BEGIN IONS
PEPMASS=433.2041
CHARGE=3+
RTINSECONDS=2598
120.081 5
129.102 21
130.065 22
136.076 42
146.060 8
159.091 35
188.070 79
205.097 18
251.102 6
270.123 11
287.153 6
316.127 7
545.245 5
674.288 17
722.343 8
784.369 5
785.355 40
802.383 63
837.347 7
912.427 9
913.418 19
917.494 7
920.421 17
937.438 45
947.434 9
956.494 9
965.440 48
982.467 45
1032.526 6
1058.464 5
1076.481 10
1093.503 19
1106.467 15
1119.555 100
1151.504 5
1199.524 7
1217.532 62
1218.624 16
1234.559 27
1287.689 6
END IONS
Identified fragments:
  205.097 y1
  802.383 b6
  965.440 b7
  1093.503 b8
  316.127 y2-17
  1151.504 y8-18
  784.369 b6-18
  785.355 b6-17
  947.434 b7-18
  1076.481 b8-17
  545.245 internal RWSD
  136.076 Y immonium
  159.091 W immonium
Suggested sequence: KERWSDYQW
Probability correct: 0.90
Competing matches: none
Mods: none | Elemental formula: C60H80N16O17 | Precursor error: +1.3 ppm | Explained intensity: 34% | Cleavages seen: 3 of 8 | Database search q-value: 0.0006 | Source protein: Mediator of RNA polymerase II transcription subunit 24 (MED24, O75448)

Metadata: Sample species: Homo sapiens. Recorded for this sample: strain: C8166; material: T cell line cells; treatment: uninfected; extract: HLA class I-bound peptides (W6/32 immunoprecipitation). Measurement was carried out with no protease digestion. Acquired on Orbitrap Fusion Lumos.